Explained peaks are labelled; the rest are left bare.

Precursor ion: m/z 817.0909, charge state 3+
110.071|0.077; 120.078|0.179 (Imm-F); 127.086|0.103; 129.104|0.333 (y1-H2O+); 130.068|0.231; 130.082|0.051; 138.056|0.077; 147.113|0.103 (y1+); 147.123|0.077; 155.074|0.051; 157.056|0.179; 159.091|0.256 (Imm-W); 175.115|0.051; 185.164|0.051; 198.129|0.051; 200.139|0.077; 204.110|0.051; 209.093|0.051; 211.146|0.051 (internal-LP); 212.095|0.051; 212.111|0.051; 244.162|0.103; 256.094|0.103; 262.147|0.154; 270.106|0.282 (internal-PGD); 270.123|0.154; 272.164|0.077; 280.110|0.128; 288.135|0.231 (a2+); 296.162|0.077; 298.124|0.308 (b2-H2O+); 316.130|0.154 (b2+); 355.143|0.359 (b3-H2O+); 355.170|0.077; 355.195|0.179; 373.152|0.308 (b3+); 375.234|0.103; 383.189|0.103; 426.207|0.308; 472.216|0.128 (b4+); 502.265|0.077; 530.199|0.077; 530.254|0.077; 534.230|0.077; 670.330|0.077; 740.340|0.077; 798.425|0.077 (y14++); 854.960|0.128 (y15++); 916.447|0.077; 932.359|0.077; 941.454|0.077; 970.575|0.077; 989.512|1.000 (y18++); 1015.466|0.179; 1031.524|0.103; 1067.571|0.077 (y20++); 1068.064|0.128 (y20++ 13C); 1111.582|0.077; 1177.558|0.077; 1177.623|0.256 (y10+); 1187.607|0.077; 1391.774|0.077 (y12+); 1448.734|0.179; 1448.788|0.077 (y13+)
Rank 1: EWGVPGDLFGTLPGRETYVLDK
Confidence: 0.90
Mods: none; Elemental formula: C113H169N27O34; Error: +7.5 ppm; Backbone bonds with an ion: 9 of 21; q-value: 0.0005

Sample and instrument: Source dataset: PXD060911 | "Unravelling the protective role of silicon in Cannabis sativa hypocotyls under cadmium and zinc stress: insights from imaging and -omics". Sample organism: Cannabis sativa. Sample conditions: material: hypocotyl; treatment: cadmium + silicon. The digestion used trypsin. Instrument: TripleTOF 6600; fragmentation: CID.